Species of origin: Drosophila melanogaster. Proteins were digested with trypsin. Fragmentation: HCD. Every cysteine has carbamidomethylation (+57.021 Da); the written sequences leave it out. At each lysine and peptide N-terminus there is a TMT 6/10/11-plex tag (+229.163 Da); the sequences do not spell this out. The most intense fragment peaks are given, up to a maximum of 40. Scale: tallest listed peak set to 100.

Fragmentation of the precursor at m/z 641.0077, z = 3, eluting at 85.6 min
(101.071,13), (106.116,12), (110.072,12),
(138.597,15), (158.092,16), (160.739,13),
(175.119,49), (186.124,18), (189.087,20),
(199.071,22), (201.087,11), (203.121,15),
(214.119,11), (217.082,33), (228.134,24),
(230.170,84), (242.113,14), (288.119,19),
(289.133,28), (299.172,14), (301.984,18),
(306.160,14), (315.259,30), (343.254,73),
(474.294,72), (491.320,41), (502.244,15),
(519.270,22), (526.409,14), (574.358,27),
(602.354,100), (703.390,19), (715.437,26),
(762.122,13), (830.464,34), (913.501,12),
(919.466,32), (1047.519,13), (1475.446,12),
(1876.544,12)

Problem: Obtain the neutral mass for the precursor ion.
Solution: Evaluating 3 × (m/z − 1.00728) gives 1920.001 Da.

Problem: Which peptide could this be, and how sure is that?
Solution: IMQLDTASEALNVMR, probability 0.99

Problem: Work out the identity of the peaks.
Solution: {"101.071": "immonium Q", "158.092": "y1-NH3", "175.119": "y1", "186.124": "internal NV-CO", "189.087": "internal DT-CO", "199.071": "internal DT-H2O", "201.087": "internal EA", "214.119": "internal NV", "217.082": "internal DT", "228.134": "internal LN", "230.170": "cleaved tag", "288.119": "internal DTA", "289.133": "y2-NH3", "299.172": "internal ALN", "306.160": "y2", "315.259": "a1", "343.254": "b1", "474.294": "b2", "502.244": "y4-NH3", "519.270": "y4", "574.358": "a3", "602.354": "b3", "703.390": "y6", "715.437": "b4", "830.464": "b5", "913.501": "b6-H2O", "919.466": "y8"}

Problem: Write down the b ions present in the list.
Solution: b1, b2, b3, b4 and b5.

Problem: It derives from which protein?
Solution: Pre-rRNA-processing protein TSR1 homolog (Tsr1, Q9VP47), residues 227 to 241.

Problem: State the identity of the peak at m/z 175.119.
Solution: The identity of the m/z 175.119 peak is y1: the last residue (R), charge 1+.

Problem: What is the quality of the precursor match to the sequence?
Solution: The calculated m/z is 641.0077, so the error is +0.1 ppm.